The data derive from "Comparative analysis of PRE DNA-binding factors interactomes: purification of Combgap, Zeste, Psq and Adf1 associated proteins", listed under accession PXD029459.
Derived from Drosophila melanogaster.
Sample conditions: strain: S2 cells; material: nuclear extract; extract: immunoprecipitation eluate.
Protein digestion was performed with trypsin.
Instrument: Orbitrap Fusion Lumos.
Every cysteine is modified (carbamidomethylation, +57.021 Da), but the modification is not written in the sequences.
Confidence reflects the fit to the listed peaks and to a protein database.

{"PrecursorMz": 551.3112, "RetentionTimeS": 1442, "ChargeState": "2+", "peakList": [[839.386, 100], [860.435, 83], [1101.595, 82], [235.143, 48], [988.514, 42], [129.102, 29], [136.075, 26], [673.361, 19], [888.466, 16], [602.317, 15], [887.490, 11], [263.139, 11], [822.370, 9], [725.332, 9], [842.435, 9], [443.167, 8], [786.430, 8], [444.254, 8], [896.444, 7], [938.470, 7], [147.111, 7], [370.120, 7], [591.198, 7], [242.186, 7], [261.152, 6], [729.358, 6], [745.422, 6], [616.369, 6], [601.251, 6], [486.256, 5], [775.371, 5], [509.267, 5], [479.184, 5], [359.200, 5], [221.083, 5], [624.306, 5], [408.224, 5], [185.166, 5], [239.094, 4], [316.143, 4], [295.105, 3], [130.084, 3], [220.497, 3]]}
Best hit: LKDEENLLK
Assignment confidence: 99%
Other possibilities: none in contention
Formula: C48H84N12O17; Calculated monoisotopic mass: 1100.6077 Da; Cleavages seen: 6 of 8; Residues the ladder does not order: E5-L7
Peak annotations: y7 at 860.435 | y8 at 988.514 | y1-H2O at 129.102 | b7 at 842.435 | b8-NH3 at 938.470 | y1 at 147.111 | b2 at 242.186 | y6 at 745.422 | y5 at 616.369 | b4 at 486.256 | y1-NH3 at 130.084